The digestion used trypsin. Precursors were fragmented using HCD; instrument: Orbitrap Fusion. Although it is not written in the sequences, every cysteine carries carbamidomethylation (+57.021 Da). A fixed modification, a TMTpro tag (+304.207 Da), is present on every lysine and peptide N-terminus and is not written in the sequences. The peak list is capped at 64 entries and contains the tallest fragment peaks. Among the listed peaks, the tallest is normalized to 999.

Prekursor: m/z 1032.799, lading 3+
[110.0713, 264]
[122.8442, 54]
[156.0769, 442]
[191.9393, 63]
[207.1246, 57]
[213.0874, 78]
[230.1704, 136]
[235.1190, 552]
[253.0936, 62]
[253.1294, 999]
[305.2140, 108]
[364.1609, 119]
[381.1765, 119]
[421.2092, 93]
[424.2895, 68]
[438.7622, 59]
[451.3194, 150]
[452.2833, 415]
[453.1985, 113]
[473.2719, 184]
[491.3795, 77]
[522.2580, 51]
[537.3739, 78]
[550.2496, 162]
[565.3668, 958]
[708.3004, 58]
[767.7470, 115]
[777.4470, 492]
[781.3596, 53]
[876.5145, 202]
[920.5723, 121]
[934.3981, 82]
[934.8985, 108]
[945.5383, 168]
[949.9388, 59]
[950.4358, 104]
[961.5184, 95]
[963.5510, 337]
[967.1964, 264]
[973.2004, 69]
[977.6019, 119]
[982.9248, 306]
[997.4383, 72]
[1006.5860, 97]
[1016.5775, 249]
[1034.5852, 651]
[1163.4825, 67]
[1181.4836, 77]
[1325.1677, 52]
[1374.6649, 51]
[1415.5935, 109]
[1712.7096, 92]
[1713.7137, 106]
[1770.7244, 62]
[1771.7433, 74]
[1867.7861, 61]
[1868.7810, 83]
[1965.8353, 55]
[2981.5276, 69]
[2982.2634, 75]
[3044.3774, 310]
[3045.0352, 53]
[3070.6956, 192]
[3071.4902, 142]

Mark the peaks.
156.0769: y1+
253.1294: y2+
781.3596: y9+
997.4383: y11+
452.2833: b1+
565.3668: b2+
777.4470: b4+
876.5145: b5+
963.5510: b6+
1034.5852: b7+
235.1190: y2-H2O+
364.1609: y3-NH3+
1181.4836: y13-H3PO4+
1415.5935: y15-H3PO4+
708.3004: y15-H3PO4++
1770.7244: y18-H3PO4+
1867.7861: y19-H3PO4+
934.3981: y19-H3PO4++
982.9248: y20-H3PO4++
945.5383: b6-H2O+
1016.5775: b7-H2O+
424.2895: a1+
537.3739: a2+
1006.5860: a7+
213.0874: internal-PD
421.2092: internal-PPPE
453.1985: internal-PPEE
550.2496: internal-PPPEE
110.0713: imm. H
305.2140: intact tag
934.8985: y19-H3PO4++ 13C
1868.7810: y19-H3PO4+ 13C

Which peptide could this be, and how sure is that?
1. FLPDVSAPPPEEPHS[Phospho]DSEGAGSGAQPH (95%)
2. FLPDVSAPPPEEPHSDS[Phospho]EGAGSGAQPH (5%)